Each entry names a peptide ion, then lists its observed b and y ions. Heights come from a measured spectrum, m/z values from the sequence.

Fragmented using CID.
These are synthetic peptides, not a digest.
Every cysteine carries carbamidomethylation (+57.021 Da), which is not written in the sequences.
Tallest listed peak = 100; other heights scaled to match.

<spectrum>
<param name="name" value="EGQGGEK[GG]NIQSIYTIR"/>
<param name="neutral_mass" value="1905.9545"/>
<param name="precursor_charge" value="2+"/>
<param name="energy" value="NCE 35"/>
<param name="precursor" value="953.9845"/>
<mz>288.203 372.151 389.251 429.173 552.314 554.311 558.215 665.398 675.380 678.331 739.902 752.430 759.863 768.412 796.923 800.353 860.952 880.489 889.463 914.396 993.573 1027.480 1107.616 1155.539 1242.571 1349.754 1355.655 1478.796 1518.718 1535.818 1592.839 1619.766 1732.850</mz>
<intensity>4.0 4.0 33.0 2.0 100.0 4.0 3.0 24.0 6.0 1.0 3.0 83.0 2.0 13.0 22.0 11.0 11.0 83.0 10.0 9.0 31.0 15.0 45.0 13.0 4.0 22.0 16.0 4.0 10.0 3.0 4.0 2.0 10.0</intensity>
<label>"y2" "b4" "y3" "b5" "y4" "y9++" "b6" "y5" "y10++" "b12++" "y11++" "y6" "b13++" "y12++" "y13++" "b7" "y14++" "y7" "y15++" "b8" "y8" "b9" "y9" "b10" "b11" "y10" "b12" "y11" "b13" "y12" "y13" "b14" "b15"</label>
</spectrum>

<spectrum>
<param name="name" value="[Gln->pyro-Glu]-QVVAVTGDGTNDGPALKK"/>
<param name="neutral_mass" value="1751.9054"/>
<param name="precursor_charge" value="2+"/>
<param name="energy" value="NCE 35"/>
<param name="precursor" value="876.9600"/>
<mz>275.208 310.176 381.213 388.292 459.329 472.264 480.282 500.775 556.382 558.288 581.329 586.799 613.403 637.323 638.351 686.857 722.376 728.430 753.378 771.910 803.907 810.399 821.444 842.473 911.447 943.521 1000.542 1025.490 1115.569 1140.517 1172.591 1197.538 1273.638 1294.591 1365.628 1372.707 1443.744 1478.712 1606.807</mz>
<intensity>5.0 37.0 57.0 8.0 2.0 1.0 25.0 20.0 10.0 12.0 27.0 6.0 100.0 33.0 4.0 23.0 37.0 13.0 4.0 13.0 7.0 4.0 2.0 14.0 3.0 8.0 91.0 2.0 19.0 10.0 63.0 3.0 96.0 2.0 2.0 14.0 4.0 2.0 3.0</intensity>
<label>"y2" "b3" "b4" "y3" "y4" "y9++" "b5" "y10++" "y5" "y11++" "b6" "y12++" "y6" "y13++" "b7" "y14++" "y15++" "y7" "b8" "y16++" "b17++" "b9" "y17++" "y8" "b10" "y9" "y10" "b11" "y11" "b12" "y12" "b13" "y13" "b14" "b15" "y14" "y15" "b16" "b17"</label>
</spectrum>

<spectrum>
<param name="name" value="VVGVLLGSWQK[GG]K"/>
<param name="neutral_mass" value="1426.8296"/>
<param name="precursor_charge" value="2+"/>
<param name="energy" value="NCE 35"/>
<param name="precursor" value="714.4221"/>
<mz>256.166 355.234 389.251 424.225 468.318 480.767 517.309 537.309 581.402 586.843 615.354 638.424 664.888 703.389 790.421 847.442 911.535 960.526 1039.594 1073.610 1229.700 1281.731</mz>
<intensity>7.0 9.0 8.0 3.0 13.0 3.0 6.0 8.0 18.0 3.0 28.0 5.0 6.0 12.0 22.0 100.0 3.0 43.0 4.0 37.0 7.0 10.0</intensity>
<label>"b3" "b4" "y2" "y6++" "b5" "y7++" "y3" "y8++" "b6" "y9++" "y10++" "b7" "y11++" "y4" "y5" "y6" "b9" "y7" "b10" "y8" "y10" "b11"</label>
</spectrum>

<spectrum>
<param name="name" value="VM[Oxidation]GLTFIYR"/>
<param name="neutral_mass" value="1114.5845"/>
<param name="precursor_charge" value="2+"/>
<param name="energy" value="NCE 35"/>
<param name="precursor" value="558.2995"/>
<mz>175.119 247.111 304.133 338.182 417.217 451.266 508.765 518.264 598.335 665.333 699.382 778.417 812.466 869.488 941.480 1016.523</mz>
<intensity>2.0 21.0 10.0 16.0 13.0 11.0 29.0 3.0 22.0 3.0 50.0 4.0 6.0 100.0 1.0 3.0</intensity>
<label>"y1" "b2" "b3" "y2" "b4" "y3" "y8++" "b5" "y4" "b6" "y5" "b7" "y6" "y7" "b8" "y8"</label>
</spectrum>

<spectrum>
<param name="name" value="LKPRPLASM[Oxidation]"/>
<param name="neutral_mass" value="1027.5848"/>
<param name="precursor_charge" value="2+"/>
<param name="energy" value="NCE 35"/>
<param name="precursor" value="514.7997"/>
<mz>166.053 242.186 253.085 394.210 432.277 458.258 495.340 534.259 705.477 776.514 787.413 863.546</mz>
<intensity>2.0 17.0 2.0 5.0 1.0 6.0 3.0 3.0 1.0 4.0 100.0 4.0</intensity>
<label>"y1" "b2" "y2" "y7++" "b8++" "y8++" "b4" "y5" "b6" "b7" "y7" "b8"</label>
</spectrum>

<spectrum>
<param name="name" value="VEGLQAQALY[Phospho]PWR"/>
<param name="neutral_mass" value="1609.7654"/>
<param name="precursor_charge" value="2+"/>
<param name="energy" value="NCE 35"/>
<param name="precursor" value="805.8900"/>
<mz>286.140 361.198 399.224 458.251 527.282 598.320 606.782 663.324 691.834 701.281 726.378 756.356 797.415 814.365 885.402 910.499 1013.460 1084.498 1153.529 1212.556 1250.582 1382.662 1436.661</mz>
<intensity>6.0 1.0 5.0 100.0 9.0 12.0 4.0 3.0 9.0 70.0 19.0 8.0 21.0 33.0 59.0 28.0 4.0 45.0 66.0 6.0 1.0 4.0 5.0</intensity>
<label>"b3" "y2" "b4" "y3" "b5" "b6" "y9++" "y10++" "y11++" "y4" "b7" "y12++" "b8" "y5" "y6" "b9" "y7" "y8" "b10" "y9" "b11" "y11" "b12"</label>
</spectrum>

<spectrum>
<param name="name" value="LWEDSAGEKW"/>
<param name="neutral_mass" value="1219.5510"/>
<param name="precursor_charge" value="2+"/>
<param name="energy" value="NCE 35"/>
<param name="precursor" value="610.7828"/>
<mz>205.097 300.171 333.192 339.166 396.680 429.213 461.201 462.235 508.738 519.256 544.240 554.241 590.293 631.272 677.325 702.309 759.331 792.352 888.373 921.395 1016.468 1107.474</mz>
<intensity>22.6 37.6 19.4 1.1 1.1 14.0 4.3 6.5 43.0 26.9 17.2 26.9 25.8 3.2 10.8 9.7 6.5 36.5 24.7 100.0 45.2 5.4</intensity>
<label>"y1" "b2" "y2" "y6++" "y7++" "b3" "y8++" "y3" "b9++" "y4" "b4" "y9++" "y5" "b5" "y6" "b6" "b7" "y7" "b8" "y8" "b9" "y9"</label>
</spectrum>

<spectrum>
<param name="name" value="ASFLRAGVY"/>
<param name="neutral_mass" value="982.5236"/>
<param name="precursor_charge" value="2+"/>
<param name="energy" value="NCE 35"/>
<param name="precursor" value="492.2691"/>
<mz>159.076 182.081 281.150 288.169 306.145 338.171 339.700 352.198 401.732 409.208 413.235 419.229 456.751 565.309 575.330 646.367 678.393 703.389 802.457 825.462</mz>
<intensity>3.0 56.0 8.0 14.0 4.0 2.0 1.0 2.0 34.0 16.0 55.0 11.0 7.0 20.0 20.0 7.0 21.0 9.0 100.0 20.0</intensity>
<label>"b2" "y1" "y2" "b5++" "b3" "y3" "y6++" "b7++" "b8++" "y4" "y7++" "b4" "y8++" "y5" "b5" "b6" "y6" "b7" "b8" "y7"</label>
</spectrum>

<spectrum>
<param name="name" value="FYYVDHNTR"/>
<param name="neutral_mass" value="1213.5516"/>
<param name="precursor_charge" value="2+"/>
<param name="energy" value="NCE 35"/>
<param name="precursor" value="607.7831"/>
<mz>264.138 276.167 311.139 321.651 371.186 390.210 452.717 474.202 527.268 534.249 573.271 642.295 688.298 741.364 825.357 904.427 939.400 1040.447 1067.490</mz>
<intensity>2.0 3.0 31.0 4.0 5.0 13.0 100.0 32.0 45.0 31.0 5.0 71.0 6.0 57.0 7.0 71.0 3.0 3.0 2.0</intensity>
<label>"y4++" "y2" "b2" "y5++" "y6++" "y3" "y7++" "b3" "y4" "y8++" "b4" "y5" "b5" "y6" "b6" "y7" "b7" "b8" "y8"</label>
</spectrum>